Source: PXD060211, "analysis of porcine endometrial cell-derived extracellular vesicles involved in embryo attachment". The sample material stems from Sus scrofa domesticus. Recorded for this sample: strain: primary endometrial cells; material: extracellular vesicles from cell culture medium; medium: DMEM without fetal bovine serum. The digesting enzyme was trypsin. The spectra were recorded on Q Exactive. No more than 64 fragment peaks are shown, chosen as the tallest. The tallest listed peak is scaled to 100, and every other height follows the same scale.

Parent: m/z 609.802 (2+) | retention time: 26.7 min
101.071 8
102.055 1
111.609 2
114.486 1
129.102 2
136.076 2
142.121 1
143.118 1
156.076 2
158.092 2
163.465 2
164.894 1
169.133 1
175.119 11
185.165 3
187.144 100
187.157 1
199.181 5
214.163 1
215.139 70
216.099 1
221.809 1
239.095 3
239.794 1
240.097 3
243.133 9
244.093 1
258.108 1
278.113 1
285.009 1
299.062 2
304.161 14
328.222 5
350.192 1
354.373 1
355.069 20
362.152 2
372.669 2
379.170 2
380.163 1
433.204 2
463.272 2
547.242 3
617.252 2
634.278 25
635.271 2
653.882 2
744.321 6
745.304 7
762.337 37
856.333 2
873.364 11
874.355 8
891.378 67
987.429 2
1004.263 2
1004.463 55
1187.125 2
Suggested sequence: TLIEQSNEER
How sure: 99%
Formula: C49H83N15O21
Explained intensity: 85%
Neutral mass: 1217.589 Da
Ions assigned: {"y1": 175.119, "y2": 304.161, "y3": 433.204, "y4": 547.242, "y5": 634.278, "y6": 762.337, "y7": 891.378, "y8": 1004.463, "b2": 215.139, "b3": 328.222, "y1-NH3": 158.092, "y5-NH3": 617.252, "y6-H2O": 744.321, "y6-NH3": 745.304, "y6-H2O^2": 372.669, "y7-H2O": 873.364, "y7-NH3": 874.355, "y8-NH3": 987.429, "a2": 187.144, "internal QS": 216.099, "internal EQ-H2O": 240.097, "internal IE": 243.133, "internal NE": 244.093, "internal EQ": 258.108, "imm(Q)": 101.071, "imm(E)": 102.055}